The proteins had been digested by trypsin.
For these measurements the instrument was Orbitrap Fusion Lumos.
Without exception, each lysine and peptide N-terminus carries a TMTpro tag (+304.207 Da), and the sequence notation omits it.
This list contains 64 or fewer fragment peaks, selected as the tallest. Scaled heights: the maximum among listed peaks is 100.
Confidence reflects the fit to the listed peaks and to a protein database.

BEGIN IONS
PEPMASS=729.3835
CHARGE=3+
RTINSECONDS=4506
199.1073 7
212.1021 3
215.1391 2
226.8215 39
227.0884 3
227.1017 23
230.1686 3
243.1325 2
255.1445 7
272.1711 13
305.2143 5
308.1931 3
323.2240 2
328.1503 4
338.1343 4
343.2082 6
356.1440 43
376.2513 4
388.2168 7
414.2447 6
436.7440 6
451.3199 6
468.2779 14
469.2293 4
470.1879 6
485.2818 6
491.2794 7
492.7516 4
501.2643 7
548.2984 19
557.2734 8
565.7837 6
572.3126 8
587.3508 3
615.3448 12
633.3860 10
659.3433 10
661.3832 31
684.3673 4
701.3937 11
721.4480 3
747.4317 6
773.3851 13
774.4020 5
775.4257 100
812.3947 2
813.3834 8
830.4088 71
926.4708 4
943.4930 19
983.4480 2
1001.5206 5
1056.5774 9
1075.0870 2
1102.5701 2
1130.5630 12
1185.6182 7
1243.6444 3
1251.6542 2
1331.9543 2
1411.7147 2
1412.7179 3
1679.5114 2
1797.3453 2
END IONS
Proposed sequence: ADGINPEELLGNSSAAAPR (prob. 0.99)
Modifications: only the fixed ones
Chemical formula: C86[13C]7H153N25[15N]2O33
Calculated mass: 2185.1300 Da
Intensity explained: 75%
Cleavages seen: 16 of 18
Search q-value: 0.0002
Peak assignments: {"y2": 272.1711, "y3": 343.2082, "y4": 414.2447, "y5": 485.2818, "y6": 572.3126, "y7": 659.3433, "y8": 773.3851, "y9": 830.4088, "y10": 943.4930, "y11": 1056.5774, "y12": 1185.6182, "y14": 1411.7147, "b1": 376.2513, "b2": 491.2794, "b3": 548.2984, "b4": 661.3832, "b5": 775.4257, "b7": 1001.5206, "b8": 1130.5630, "b9": 1243.6444, "y2-NH3": 255.1445, "y9-H2O": 812.3947, "y9-NH3": 813.3834, "y10-NH3": 926.4708, "a4": 633.3860, "a5": 747.4317, "a8": 1102.5701, "internal-PE-CO": 199.1073, "internal-NP": 212.1021, "internal-EL-CO": 215.1391, "internal-PE": 227.1017, "internal-EL": 243.1325, "internal-PEE-H2O": 338.1343, "internal-PEE": 356.1440, "internal-PEEL": 469.2293, "internal-NPEE": 470.1879, "whole tag": 305.2143}